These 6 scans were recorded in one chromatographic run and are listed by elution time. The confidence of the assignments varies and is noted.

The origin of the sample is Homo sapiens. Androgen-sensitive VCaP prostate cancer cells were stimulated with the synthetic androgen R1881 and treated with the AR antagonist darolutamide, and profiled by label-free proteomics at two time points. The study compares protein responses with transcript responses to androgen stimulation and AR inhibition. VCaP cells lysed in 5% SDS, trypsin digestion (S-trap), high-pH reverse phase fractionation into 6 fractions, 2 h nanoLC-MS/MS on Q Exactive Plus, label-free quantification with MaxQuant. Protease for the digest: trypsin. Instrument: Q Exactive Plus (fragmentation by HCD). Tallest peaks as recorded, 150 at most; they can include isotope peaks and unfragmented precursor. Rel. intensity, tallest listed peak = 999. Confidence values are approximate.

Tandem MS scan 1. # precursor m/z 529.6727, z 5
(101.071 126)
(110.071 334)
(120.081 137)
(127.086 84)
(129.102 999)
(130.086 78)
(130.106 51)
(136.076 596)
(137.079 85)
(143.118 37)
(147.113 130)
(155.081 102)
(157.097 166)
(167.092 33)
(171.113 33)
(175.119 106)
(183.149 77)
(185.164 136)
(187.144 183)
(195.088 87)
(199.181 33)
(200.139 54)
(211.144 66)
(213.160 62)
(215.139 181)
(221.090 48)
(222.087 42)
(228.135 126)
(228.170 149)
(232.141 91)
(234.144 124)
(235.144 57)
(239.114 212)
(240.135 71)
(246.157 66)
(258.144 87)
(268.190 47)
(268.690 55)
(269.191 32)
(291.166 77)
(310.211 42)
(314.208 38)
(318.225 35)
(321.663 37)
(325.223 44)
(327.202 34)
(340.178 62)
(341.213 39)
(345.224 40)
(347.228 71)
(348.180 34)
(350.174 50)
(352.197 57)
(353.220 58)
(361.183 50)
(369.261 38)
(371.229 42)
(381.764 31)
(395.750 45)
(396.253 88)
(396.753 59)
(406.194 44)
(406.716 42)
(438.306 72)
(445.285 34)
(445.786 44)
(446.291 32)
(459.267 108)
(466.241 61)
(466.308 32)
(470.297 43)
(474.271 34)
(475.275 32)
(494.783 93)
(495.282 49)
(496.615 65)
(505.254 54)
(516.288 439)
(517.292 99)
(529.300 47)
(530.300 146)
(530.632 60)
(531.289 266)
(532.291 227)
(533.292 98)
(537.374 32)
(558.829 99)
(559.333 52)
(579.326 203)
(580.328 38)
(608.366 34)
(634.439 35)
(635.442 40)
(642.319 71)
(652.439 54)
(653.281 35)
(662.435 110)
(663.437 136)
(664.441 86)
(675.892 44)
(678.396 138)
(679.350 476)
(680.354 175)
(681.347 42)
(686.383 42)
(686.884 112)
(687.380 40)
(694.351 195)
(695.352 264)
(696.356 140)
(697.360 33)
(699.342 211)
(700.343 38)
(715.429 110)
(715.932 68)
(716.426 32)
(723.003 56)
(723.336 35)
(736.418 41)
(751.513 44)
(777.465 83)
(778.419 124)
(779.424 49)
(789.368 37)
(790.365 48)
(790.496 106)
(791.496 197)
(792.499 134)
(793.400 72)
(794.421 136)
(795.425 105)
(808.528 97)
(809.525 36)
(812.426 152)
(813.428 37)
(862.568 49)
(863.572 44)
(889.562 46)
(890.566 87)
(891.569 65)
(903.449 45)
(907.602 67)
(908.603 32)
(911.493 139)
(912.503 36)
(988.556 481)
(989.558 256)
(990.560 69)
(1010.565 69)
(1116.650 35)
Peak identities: none
Potential peptides: unidentified
Measured neutral mass: 2643.327 Da

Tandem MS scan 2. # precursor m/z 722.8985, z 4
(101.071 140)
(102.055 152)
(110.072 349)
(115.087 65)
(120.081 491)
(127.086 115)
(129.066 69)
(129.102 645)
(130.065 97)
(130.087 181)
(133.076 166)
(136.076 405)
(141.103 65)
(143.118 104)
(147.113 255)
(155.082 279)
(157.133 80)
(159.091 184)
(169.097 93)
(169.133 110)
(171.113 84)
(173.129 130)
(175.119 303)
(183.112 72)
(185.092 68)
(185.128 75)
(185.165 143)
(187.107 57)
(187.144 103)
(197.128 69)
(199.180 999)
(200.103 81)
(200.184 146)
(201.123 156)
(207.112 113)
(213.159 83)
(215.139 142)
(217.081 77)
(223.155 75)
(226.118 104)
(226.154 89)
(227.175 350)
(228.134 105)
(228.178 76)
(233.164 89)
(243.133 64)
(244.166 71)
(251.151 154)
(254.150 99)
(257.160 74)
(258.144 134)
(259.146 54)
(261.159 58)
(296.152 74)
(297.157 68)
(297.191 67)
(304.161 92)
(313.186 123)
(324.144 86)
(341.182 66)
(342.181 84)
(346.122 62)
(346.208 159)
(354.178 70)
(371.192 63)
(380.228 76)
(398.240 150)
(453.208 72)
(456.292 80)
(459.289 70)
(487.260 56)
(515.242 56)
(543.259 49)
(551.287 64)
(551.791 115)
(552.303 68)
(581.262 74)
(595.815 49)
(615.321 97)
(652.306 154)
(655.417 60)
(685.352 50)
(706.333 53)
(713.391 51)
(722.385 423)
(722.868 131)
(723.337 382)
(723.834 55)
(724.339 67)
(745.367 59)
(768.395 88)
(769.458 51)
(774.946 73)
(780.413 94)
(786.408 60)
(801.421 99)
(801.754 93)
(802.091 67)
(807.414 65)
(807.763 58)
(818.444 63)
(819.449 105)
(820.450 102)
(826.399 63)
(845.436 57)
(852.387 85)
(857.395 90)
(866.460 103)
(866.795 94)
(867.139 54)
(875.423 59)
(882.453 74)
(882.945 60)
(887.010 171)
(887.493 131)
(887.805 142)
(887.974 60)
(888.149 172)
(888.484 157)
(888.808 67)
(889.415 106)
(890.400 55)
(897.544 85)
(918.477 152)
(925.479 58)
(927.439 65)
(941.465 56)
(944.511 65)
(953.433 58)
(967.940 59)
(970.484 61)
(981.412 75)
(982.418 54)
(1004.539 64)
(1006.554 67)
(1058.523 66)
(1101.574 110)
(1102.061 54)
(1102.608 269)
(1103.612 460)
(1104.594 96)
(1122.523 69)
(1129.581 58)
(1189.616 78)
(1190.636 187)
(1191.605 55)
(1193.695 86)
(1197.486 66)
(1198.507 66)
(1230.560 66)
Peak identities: none
Potential peptides: none found
Measured neutral mass: 2887.565 Da

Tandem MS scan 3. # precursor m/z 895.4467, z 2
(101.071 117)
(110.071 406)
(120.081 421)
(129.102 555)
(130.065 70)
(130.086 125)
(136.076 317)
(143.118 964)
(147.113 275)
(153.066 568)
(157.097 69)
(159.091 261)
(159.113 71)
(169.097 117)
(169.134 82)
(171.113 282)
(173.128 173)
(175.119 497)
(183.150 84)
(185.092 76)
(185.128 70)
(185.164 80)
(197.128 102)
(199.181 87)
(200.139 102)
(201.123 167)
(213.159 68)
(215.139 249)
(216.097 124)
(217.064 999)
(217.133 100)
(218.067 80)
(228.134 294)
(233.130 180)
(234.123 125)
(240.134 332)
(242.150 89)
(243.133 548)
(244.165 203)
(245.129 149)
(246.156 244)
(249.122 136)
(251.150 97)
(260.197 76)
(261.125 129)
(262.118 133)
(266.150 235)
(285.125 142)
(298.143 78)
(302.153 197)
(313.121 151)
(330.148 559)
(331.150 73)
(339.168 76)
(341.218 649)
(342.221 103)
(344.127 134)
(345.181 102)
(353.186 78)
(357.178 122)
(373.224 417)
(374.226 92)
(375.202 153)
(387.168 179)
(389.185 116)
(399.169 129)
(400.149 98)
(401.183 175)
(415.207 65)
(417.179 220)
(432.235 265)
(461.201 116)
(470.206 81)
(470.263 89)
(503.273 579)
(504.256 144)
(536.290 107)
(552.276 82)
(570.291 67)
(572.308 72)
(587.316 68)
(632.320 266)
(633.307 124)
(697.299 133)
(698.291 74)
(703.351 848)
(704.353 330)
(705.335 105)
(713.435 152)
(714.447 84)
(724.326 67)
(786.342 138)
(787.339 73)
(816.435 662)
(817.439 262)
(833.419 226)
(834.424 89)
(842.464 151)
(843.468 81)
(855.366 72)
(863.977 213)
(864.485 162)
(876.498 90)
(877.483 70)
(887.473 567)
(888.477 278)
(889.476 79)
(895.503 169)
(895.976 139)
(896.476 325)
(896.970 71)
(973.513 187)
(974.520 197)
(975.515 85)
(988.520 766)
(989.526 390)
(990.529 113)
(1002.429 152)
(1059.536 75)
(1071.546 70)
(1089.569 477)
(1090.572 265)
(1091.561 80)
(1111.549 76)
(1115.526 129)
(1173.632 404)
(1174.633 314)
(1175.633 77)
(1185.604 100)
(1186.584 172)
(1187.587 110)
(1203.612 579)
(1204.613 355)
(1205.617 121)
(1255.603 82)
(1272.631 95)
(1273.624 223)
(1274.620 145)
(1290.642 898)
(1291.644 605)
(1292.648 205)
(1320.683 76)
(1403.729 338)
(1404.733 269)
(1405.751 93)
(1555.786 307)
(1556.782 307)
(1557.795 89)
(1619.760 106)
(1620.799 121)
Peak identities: none
Potential peptides: no confident match
Measured neutral mass: 1788.879 Da
Several fragments fit a peptide of similar m/z: IEINFPAEYPFKPPK (2+, m/z 895.48): y1 147.113, b2 243.133, y2 244.165, y3 341.218, b4 470.263, y6 713.435, y7 876.498, y10 1173.632

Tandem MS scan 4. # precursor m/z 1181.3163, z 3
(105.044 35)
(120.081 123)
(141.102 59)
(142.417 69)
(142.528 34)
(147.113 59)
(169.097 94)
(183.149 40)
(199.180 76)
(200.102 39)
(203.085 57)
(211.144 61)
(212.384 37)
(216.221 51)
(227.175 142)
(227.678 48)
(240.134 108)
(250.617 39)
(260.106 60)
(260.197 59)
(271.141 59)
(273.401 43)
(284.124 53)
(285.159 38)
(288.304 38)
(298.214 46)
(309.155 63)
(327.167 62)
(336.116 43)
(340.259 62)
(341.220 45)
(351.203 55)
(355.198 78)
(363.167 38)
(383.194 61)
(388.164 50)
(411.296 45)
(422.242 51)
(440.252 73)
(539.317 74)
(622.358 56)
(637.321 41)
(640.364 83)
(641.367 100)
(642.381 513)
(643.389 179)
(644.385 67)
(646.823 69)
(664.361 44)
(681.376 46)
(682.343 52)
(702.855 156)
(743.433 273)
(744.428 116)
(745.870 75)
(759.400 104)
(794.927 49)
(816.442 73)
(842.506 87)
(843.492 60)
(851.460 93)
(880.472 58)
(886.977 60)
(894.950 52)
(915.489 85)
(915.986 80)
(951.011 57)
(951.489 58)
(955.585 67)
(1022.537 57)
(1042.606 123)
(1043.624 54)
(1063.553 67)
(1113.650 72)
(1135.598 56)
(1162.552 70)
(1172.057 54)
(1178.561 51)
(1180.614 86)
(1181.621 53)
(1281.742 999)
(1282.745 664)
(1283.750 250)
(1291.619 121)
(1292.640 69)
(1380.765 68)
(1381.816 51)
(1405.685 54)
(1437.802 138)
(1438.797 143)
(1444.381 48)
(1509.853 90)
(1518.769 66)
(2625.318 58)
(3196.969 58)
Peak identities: none
Potential peptides: no confident match
Measured neutral mass: 3540.927 Da

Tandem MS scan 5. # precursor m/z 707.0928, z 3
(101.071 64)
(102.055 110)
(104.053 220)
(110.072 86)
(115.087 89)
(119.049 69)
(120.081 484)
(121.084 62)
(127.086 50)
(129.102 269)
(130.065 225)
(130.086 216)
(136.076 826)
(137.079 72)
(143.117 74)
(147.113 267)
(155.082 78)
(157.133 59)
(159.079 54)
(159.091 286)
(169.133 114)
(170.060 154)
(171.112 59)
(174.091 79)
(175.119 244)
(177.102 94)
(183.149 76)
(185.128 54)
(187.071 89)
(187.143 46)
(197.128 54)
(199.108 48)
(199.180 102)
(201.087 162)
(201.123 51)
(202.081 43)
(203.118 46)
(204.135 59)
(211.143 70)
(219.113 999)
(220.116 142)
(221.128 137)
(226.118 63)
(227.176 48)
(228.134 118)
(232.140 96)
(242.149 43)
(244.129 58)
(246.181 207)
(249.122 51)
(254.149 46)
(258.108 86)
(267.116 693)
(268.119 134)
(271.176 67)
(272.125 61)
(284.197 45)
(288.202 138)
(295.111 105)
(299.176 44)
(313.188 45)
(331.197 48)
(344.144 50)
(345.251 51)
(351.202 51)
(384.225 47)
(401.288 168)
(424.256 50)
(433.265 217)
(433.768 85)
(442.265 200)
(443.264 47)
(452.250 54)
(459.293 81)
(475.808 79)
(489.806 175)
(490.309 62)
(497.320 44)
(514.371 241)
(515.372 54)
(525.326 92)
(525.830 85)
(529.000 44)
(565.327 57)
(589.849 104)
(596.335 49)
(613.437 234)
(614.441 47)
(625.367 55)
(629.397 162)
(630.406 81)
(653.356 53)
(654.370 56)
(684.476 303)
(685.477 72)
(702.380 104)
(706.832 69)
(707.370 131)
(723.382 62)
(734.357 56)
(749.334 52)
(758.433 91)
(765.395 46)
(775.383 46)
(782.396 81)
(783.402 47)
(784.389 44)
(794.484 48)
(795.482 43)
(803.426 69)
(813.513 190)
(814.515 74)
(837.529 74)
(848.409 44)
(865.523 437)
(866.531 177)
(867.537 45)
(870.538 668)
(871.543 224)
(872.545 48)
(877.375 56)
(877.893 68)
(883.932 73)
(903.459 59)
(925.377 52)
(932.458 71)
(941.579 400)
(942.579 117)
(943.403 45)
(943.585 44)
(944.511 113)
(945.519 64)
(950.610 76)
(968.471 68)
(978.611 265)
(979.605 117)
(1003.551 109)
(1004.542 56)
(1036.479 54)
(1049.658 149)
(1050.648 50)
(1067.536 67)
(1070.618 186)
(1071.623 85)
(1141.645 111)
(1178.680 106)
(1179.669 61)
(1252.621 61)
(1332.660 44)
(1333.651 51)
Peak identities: none
Potential peptides: unknown
Measured neutral mass: 2118.257 Da

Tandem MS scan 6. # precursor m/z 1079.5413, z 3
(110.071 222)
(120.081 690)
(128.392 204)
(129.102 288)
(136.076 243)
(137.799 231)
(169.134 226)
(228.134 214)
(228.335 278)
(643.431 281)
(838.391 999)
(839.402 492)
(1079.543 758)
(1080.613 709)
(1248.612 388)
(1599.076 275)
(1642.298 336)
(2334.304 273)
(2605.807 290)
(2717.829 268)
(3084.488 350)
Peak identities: none
Potential peptides: no reliable match
Measured neutral mass: 3235.602 Da